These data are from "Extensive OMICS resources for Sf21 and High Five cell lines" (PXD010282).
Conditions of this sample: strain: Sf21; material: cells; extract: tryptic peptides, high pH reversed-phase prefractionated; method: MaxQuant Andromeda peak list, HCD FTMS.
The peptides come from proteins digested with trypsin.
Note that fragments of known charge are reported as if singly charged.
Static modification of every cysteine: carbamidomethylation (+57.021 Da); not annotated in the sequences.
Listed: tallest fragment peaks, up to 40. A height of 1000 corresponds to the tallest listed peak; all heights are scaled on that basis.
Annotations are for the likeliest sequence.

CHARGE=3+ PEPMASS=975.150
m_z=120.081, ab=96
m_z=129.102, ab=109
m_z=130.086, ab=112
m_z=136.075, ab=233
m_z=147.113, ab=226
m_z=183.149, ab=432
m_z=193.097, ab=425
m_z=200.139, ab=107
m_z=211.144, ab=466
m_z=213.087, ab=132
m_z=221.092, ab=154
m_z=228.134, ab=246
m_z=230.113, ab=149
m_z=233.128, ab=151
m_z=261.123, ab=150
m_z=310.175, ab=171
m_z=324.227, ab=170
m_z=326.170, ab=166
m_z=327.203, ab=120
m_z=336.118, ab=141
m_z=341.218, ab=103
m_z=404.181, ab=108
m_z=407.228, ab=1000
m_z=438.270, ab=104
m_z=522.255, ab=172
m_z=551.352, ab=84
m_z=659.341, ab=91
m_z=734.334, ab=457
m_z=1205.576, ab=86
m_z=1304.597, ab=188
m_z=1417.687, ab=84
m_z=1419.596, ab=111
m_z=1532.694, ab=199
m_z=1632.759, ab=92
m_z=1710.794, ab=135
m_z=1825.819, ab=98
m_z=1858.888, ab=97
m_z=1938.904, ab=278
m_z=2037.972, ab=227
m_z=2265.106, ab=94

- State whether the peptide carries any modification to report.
  No, there is none to report.

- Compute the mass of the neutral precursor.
  Computed: 2922.428 Da. Method: (m/z − 1.00728) × 3.

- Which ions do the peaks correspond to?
  147.113 is y1 | 310.175 is y2 | 407.228 is y3 | 522.255 is y4 | 734.334 is y6 | 1710.794 is y14 | 1825.819 is y15 | 1938.904 is y16 | 2037.972 is y17 | 2265.106 is y19 | 221.092 is b2 | 336.118 is b3 | 659.341 is b6 | 129.102 is y1-H2O | 130.086 is y1-NH3 | 193.097 is a2 | 183.149 is internal PL-CO | 200.139 is internal LN-CO | 211.144 is internal PL | 213.087 is internal DP | 228.134 is internal LN | 233.128 is internal PY-CO | 261.123 is internal PY | 324.227 is internal PLL | 326.170 is internal DPL | 327.203 is internal NLV | 341.218 is internal LLN | 438.270 is internal PLLN | 551.352 is internal PLLNL | 120.081 is imm. F | 136.075 is imm. Y

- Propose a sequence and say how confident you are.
  GYDPLLNLVLDNTTEFLRDPDDPYK
Match confidence: 99%

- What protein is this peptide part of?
  U6 snRNA-associated Sm-like protein LSm7 (LOC118272094, A0A2H1W5F3, Spodoptera frugiperda), residues 55 to 79; it is shared, with other genes numbering 1.